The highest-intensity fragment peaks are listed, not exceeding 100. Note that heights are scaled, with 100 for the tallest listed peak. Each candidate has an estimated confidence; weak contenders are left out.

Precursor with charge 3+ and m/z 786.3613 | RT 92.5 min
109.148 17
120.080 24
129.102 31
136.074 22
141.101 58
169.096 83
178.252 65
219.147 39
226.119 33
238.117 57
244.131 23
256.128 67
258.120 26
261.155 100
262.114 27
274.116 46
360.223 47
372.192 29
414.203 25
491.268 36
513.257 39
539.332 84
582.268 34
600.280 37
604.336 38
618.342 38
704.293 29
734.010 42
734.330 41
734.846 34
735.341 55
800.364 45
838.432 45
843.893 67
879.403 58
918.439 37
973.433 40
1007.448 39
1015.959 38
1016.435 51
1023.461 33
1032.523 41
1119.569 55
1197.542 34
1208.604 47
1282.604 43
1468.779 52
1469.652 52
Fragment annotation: 261.155 (y2 +NK) | 360.223 (y3 +V) | 491.268 (y4 +M) | 1032.523 (y9) | 1119.569 (y10 +S) | 1282.604 (y11 +Y) | 734.846 (y13^2 +N(+0.98)A) | 800.364 (y14^2 +M) | 843.893 (y15^2 +S) | 879.403 (y16^2 +A) | 1015.959 (y18^2 +SW) | 256.128 (b3 +GTP) | 414.203 (b5 +AS) | 600.280 (b6 +W) | 129.102 (y1-18) | 244.131 (y2-17) | 1007.448 (y18-17^2) | 238.117 (b3-18) | 582.268 (b6-18) | 141.101 (int PA-28) | 169.096 (int PA) | 274.116 (int SW) | 120.080 (imm F) | 136.074 (imm Y)
Peptide call: GTPASWASMN(+0.98)AYSGHSFIMVNK [strong]
Molecular formula: C104H153N27O32S2
Calculated monoisotopic mass: 2356.0616 Da
Error: +0.2 ppm
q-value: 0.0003
Observed mass: 2356.062 Da

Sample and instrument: Sample conditions: organism: Saccharomyces cerevisiae. Proteolytic enzyme: trypsin. Precursors were fragmented using HCD.